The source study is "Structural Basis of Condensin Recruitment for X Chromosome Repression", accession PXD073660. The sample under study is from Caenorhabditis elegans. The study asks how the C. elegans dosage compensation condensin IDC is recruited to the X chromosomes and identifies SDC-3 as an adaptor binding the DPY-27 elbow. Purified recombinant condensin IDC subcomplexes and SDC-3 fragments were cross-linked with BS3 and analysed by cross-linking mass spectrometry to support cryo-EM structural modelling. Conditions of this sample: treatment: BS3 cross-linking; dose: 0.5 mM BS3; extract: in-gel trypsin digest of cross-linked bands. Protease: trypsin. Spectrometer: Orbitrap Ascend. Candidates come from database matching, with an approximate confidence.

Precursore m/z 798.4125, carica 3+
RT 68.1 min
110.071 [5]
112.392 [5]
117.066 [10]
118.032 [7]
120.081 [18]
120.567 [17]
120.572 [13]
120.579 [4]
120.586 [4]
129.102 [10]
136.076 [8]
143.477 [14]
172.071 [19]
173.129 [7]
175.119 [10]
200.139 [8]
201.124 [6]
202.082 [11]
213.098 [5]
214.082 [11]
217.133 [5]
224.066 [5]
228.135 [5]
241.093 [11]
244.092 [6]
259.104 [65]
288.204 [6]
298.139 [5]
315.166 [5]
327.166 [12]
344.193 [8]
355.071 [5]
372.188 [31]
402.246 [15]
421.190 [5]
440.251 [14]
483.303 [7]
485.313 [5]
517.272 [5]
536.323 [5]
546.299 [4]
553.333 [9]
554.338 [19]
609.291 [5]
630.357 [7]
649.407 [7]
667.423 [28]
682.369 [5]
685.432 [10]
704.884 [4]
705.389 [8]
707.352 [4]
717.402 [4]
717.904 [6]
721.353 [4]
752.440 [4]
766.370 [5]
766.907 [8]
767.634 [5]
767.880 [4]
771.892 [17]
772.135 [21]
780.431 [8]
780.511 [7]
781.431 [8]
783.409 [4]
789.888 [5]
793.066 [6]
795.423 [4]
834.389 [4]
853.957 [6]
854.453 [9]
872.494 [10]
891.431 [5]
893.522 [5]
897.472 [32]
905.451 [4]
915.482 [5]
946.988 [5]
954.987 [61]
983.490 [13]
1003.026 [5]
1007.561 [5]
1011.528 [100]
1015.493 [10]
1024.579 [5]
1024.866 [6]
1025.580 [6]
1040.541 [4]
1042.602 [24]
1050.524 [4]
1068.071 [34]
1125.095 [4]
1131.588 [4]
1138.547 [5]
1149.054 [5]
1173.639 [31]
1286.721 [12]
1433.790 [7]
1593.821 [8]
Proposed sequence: (cam)-SNILDSIC(cam)FIMGINKLDNIR - 85%; or something unlisted - 15%
Modifications: carbamidomethylation on the N-terminus and carbamidomethylation on C8
Calculated mass: 2392.2243 Da
Precursor mass error: -3.6 ppm
Matched intensity: 53%
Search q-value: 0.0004
From protein: Mitotic chromosome and X-chromosome-associated protein mix-1 (mix-1, Q09591)
Position in protein: 39-58
Measured neutral mass: 2392.216 Da
Marked peaks: 117.066 [a1], 120.081 [immonium F], 173.129 [int(SI-CO)], 175.119 [y1], 200.139 [int(NI-CO)], 201.124 [int(SI)], 228.135 [int(NI)], 241.093 [b2-H2O], 259.104 [b2], 288.204 [y2], 344.193 [a3], 372.188 [b3], 402.246 [y3], 421.190 [int(IC(cam)F)], 517.272 [y4], 630.357 [y5], 717.402 [y12++], 717.904 [y12++ iso1], 853.957 [y14++], 854.453 [y14++ iso1], 872.494 [y7], 897.472 [y15++], 954.987 [y16++], 1011.528 [y17++], 1025.580 [y9-NH3], 1042.602 [y9], 1068.071 [y18++], 1125.095 [y19++], 1173.639 [y10], 1286.721 [y11], 1433.790 [y12], 1593.821 [y13]